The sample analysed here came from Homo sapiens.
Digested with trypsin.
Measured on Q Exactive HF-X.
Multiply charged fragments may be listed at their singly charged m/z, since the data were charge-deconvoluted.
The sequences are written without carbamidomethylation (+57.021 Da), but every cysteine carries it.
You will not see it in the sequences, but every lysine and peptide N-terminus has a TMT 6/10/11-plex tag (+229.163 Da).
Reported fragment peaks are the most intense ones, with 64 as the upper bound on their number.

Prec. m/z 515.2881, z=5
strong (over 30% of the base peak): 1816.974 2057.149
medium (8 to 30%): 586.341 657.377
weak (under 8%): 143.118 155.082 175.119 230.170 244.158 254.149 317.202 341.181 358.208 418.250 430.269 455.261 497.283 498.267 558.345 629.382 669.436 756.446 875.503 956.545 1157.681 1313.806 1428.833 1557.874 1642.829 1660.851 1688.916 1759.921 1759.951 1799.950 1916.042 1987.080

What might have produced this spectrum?
STPAAVGAMEDKSAEHKR
Reliability: almost certain, 99%
Also possible: none in contention

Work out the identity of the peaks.
m/z 175.119: y1
m/z 230.170: intact tag
m/z 317.202: b1
m/z 341.181: int(TPAA)
m/z 418.250: b2
m/z 558.345: a4
m/z 586.341: b4
m/z 629.382: a5
m/z 657.377: b5
m/z 669.436: y3
m/z 756.446: b6
m/z 956.545: y6
m/z 1313.806: y7
m/z 1428.833: y8
m/z 1557.874: y9
m/z 1688.916: y10
m/z 1759.951: y11
m/z 1799.950: y12-NH3
m/z 1816.974: y12
m/z 1916.042: y13
m/z 1987.080: y14

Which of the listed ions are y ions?
y1, y3, y6, y7, y8, y9, y10, y11, y12, y13 and y14.